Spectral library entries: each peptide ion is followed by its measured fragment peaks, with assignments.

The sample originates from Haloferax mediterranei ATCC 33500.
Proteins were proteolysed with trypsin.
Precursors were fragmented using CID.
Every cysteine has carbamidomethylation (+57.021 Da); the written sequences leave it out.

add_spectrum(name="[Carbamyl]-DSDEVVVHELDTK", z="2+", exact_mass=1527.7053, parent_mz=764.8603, peakList=[
    (60.270, 14),
    (86.096, 47, "L/I immonium"),
    (113.998, 8),
    (140.067, 24),
    (159.038, 28, "b1"),
    (163.037, 11),
    (183.147, 13),
    (203.064, 10, "internal SD"),
    (230.148, 26, "y2-H2O"),
    (248.160, 100, "y2"),
    (267.107, 21, "internal HE"),
    (284.137, 11),
    (294.902, 10),
    (312.955, 10),
    (318.089, 11),
    (343.093, 14, "b3-H2O"),
    (344.137, 10),
    (345.077, 9),
    (358.682, 10),
    (361.096, 12, "b3"),
    (363.185, 15, "y3"),
    (366.176, 8, "internal VHE"),
    (461.235, 12),
    (472.111, 9),
    (479.224, 13),
    (490.140, 34, "b4"),
    (491.135, 11),
    (520.292, 15, "y9^2"),
    (523.854, 13),
    (532.755, 11),
    (554.539, 11),
    (554.977, 8),
    (561.246, 10),
    (585.377, 18),
    (589.201, 22, "b5"),
    (610.754, 8),
    (630.794, 11),
    (646.269, 18),
    (647.064, 12),
    (651.251, 10),
    (676.233, 11),
    (685.841, 19, "y12^2"),
    (688.276, 12, "b6"),
    (689.708, 9),
    (700.303, 9),
    (717.767, 8),
    (729.376, 8),
    (730.026, 16),
    (742.372, 27, "y6"),
    (743.360, 14),
    (743.856, 33),
    (744.378, 11),
    (747.192, 9),
    (747.841, 9),
    (755.408, 8),
    (755.870, 14),
    (756.842, 10),
    (841.434, 9, "y7"),
    (917.433, 9),
    (939.380, 13),
    (940.503, 21, "y8"),
    (1039.572, 10, "y9"),
    (1117.457, 14),
    (1281.547, 20, "b11")
])
Conf.: 0.90

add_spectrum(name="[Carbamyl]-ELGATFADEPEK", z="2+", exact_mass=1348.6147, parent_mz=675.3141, peakList=[
    (59.048, 33),
    (72.080, 57),
    (110.069, 46),
    (120.079, 47, "F immonium"),
    (136.077, 100),
    (140.067, 46),
    (146.090, 25),
    (147.111, 91, "y1"),
    (171.147, 36),
    (173.054, 81, "b1"),
    (191.117, 35),
    (210.024, 58),
    (227.099, 32),
    (229.114, 26),
    (230.109, 36),
    (245.160, 38),
    (272.171, 42),
    (278.121, 28),
    (285.186, 40),
    (286.138, 79, "b2"),
    (287.136, 29),
    (315.201, 47),
    (316.148, 28),
    (343.163, 65, "b3"),
    (343.192, 38, "internal LGAT"),
    (347.606, 39),
    (373.203, 31, "y3"),
    (384.735, 44),
    (402.199, 48),
    (433.010, 36),
    (448.116, 46),
    (468.716, 64, "y8^2"),
    (483.703, 27),
    (515.246, 25, "b5"),
    (516.248, 35),
    (564.231, 39),
    (565.266, 42),
    (572.766, 43),
    (580.293, 35, "y11-H2O^2"),
    (589.279, 26, "y11^2"),
    (590.790, 32),
    (599.256, 36, "y5-H2O"),
    (606.681, 30),
    (618.273, 25),
    (624.285, 46),
    (633.778, 28),
    (658.468, 34),
    (665.649, 38),
    (669.337, 28),
    (715.266, 29),
    (739.865, 47),
    (760.898, 43),
    (765.004, 49),
    (790.366, 28),
    (797.057, 36),
    (808.031, 32),
    (835.374, 48, "y7"),
    (837.380, 30),
    (838.432, 43),
    (845.396, 61),
    (912.906, 71),
    (936.427, 95, "y8"),
    (982.425, 30),
    (1064.490, 51, "y10")
])
Conf.: 0.90